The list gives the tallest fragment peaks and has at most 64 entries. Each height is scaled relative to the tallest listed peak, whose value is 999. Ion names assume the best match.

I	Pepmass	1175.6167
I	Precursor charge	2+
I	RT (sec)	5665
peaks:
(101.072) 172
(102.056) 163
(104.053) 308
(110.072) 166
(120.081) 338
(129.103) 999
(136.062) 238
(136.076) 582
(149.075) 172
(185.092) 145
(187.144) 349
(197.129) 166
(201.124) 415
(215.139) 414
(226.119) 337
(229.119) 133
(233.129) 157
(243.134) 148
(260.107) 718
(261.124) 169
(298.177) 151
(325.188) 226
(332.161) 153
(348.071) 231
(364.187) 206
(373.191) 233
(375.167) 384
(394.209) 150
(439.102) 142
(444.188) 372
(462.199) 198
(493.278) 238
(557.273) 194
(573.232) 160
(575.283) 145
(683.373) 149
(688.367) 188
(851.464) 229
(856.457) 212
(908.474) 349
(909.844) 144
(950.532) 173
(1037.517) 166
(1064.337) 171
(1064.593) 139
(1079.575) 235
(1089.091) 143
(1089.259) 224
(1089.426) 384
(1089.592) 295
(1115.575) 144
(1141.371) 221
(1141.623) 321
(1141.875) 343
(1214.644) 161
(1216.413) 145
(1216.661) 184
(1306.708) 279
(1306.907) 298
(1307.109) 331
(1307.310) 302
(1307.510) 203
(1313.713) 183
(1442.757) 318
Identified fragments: [(101.07, "Imm-Q"), (102.06, "y(1)-H2O"), (136.08, "Imm-Y"), (201.12, "b(2)"), (364.19, "b(3)"), (856.46, "b(8)"), (908.47, "y(8)"), (1037.52, "y(9)"), (1115.58, "b(11)"), (1214.64, "b(12)"), (1313.71, "b(13)"), (1442.76, "b(14)")]
Putative IDs: {"SIYPAPQVSTAVVEPYNSILTT": "90%"}
Modifications: none | Elemental formula: C107H168N24O35 | Error: +3.6 ppm | Matched intensity: 19% | Residues the ladder does not order: S1-I2, P4-V8, S9-A11, P15-T22

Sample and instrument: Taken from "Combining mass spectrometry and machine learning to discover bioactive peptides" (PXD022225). Sampled organism(s): Mus musculus. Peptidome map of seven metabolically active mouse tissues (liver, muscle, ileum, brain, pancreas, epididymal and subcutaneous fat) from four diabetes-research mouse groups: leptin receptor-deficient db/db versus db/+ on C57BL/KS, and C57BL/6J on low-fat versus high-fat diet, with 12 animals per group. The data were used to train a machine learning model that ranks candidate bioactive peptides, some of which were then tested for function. Sample details: material: brain; strain: C57BL/KS; genotype: Lepr db/+; health: lean control; time: age 15 weeks. A protease was not used on the sample before the peptides were measured. Fragmentation mode: HCD.